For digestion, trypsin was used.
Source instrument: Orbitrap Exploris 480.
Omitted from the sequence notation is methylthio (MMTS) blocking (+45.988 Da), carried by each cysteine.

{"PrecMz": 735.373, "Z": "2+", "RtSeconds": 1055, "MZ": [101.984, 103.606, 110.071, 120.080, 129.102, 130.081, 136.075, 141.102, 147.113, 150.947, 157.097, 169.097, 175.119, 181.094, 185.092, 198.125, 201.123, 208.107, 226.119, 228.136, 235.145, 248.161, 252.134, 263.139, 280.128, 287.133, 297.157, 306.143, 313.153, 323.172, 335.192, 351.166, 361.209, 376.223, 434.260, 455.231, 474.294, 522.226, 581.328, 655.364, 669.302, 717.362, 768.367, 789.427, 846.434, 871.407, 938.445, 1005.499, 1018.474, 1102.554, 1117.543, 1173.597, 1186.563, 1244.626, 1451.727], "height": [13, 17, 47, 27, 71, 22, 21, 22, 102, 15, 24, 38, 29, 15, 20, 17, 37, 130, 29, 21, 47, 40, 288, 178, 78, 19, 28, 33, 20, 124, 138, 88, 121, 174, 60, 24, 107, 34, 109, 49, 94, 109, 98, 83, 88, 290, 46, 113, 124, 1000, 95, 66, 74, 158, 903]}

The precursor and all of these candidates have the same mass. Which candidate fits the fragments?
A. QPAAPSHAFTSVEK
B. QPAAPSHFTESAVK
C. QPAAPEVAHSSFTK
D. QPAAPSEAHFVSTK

Option D. Matched b and y ions by option: 7 for A, 7 for B, 8 for C and 12 for D.

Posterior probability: 99%
Peak identities: {"147.113": "y1", "248.161": "y2", "335.192": "y3", "434.260": "y4", "581.328": "y5", "789.427": "y7", "1005.499": "y9", "1102.554": "y10", "1173.597": "y11", "1244.626": "y12", "226.119": "b2", "297.157": "b3", "129.102": "y1-H2O", "208.107": "b2-H2O", "280.128": "b3-NH3", "351.166": "b4-NH3", "871.407": "b9-H2O", "1018.474": "b10-H2O", "1117.543": "b11-H2O", "198.125": "a2", "141.102": "int(PA-CO)", "157.097": "int(PS-CO)", "169.097": "int(PA)", "185.092": "int(PS)", "669.302": "int(PSEAHF)", "110.071": "immonium H", "120.080": "immonium F"}